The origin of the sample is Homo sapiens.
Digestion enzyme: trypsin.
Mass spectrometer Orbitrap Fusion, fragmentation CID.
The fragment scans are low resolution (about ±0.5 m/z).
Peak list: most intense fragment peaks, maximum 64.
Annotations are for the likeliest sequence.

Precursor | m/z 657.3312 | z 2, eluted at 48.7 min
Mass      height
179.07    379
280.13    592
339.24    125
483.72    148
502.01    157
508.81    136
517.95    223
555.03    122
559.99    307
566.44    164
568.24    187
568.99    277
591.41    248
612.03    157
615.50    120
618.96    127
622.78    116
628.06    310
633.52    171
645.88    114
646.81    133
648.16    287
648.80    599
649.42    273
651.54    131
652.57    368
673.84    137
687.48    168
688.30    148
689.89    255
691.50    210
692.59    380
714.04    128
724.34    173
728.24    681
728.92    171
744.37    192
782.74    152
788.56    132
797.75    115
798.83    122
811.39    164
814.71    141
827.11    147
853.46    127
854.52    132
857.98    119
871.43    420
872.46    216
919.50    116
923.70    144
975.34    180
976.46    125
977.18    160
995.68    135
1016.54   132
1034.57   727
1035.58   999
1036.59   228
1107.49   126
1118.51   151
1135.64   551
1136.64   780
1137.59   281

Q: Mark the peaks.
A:
179.07 y1 +C[Carbamidomethyl]
280.13 y2 +T
724.34 y6
975.34 y9 +GPP
339.24 b3 +KPL
687.48 b7
871.43 b9 +PS
1034.57 b10 +Y
1135.64 b11 +T
853.46 b9-H2O
854.52 b9-NH3
1016.54 b10-H2O
1118.51 b11-NH3
648.80 precursor-H2O++
872.46 b9 isotope
976.46 y9 isotope

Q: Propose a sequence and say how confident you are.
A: KPLGPPPPSYTC[Carbamidomethyl]
Probability correct: 0.99

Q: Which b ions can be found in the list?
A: b3, b7, b9, b10 and b11.

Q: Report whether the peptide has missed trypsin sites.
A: No.

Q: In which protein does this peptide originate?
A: E3 ubiquitin-protein ligase RBBP6 (RBBP6, Q7Z6E9), residues 150 to 161.